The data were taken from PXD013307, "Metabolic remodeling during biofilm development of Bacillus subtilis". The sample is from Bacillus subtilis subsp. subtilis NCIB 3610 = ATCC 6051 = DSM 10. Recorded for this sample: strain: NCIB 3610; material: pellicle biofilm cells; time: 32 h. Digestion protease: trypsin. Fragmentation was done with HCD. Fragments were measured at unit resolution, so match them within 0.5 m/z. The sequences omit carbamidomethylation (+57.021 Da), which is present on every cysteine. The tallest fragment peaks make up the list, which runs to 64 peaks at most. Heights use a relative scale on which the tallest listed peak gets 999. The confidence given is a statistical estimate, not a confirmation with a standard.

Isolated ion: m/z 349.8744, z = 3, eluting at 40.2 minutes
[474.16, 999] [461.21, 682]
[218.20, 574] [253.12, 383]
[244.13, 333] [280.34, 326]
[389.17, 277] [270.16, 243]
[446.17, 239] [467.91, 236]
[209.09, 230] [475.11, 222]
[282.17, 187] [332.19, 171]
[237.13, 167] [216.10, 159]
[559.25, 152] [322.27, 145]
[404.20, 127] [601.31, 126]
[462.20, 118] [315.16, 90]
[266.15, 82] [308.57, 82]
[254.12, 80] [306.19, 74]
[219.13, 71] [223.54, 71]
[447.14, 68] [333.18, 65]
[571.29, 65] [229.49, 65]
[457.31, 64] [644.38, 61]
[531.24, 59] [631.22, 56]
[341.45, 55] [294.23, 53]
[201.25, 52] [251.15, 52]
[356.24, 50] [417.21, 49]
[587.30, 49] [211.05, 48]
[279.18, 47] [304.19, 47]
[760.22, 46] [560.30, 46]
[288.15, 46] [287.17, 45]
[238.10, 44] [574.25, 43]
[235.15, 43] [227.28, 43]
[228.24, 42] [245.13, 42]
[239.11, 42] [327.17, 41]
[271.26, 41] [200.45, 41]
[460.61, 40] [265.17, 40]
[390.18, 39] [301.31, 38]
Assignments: y2 +AK at 218.20, y3 +W at 404.20, y4 +G at 461.21, y5 +L at 574.25, y8^2 +RFG at 467.91, b2 +IR at 270.16, b3 +F at 417.21, b3^2 at 209.09, b4 +G at 474.16, b5 +L at 587.30, b5^2 at 294.23, b6 +G at 644.38, b2-NH3 at 253.12, y4 iso1 at 462.20, b4 iso1 at 475.11
Top candidate: IRFGLGWAK
ID confidence: near certain
PTMs: none; Chemical formula: C51H78N14O10; Calculated monoisotopic mass: 1046.6025 Da; Share of listed intensity explained: 48%; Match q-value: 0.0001; Stretches of unproven order: A8-K9